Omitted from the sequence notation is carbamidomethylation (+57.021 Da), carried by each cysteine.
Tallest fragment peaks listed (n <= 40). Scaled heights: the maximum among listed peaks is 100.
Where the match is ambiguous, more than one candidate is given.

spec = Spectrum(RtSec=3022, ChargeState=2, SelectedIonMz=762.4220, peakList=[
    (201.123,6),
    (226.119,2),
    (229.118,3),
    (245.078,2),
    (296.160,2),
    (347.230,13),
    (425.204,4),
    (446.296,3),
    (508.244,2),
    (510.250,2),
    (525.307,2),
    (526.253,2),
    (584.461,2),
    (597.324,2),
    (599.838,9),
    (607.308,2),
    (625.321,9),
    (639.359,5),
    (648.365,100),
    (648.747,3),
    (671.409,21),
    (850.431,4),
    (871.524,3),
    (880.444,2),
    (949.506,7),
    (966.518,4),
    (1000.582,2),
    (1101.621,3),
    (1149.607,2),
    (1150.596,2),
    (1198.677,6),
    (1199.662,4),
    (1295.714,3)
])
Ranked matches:
1. EVPPTETVPQVK(lac)K | 60%
2. EVPPTETVPQVKK(lac) | 15%
The peaks do not settle the modification site.
Assigned peaks, assuming the first:
347.230 y2
446.296 y3
671.409 y5
871.524 y7
1000.582 y8
1101.621 y9
1198.677 y10
599.838 y10^2
1295.714 y11
648.365 y11^2
229.118 b2
639.359 y11-H2O^2
201.123 a2
226.119 int. PQ
296.160 int. PPT
425.204 int. PPTE
525.307 int. PQVK(lac)
526.253 int. PPTET
625.321 int. PPTETV

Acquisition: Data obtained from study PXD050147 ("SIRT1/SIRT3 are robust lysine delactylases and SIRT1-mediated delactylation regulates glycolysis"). The origin of the sample is Homo sapiens. HepG2 cell lysates were digested in solution with trypsin. Peptides were enriched with pan anti-Kla or pan anti-Kac antibody beads in NETN buffer, eluted with 0.1% TFA, and analysed label-free on a Q Exactive HF. Sample details: strain: HepG2; material: cells; health: hepatoblastoma; genotype: SIRT1 knockout; extract: lysine lactylation peptide enrichment (pan anti-Kla). Protease for the digest: trypsin. Acquired on Q Exactive HF with HCD.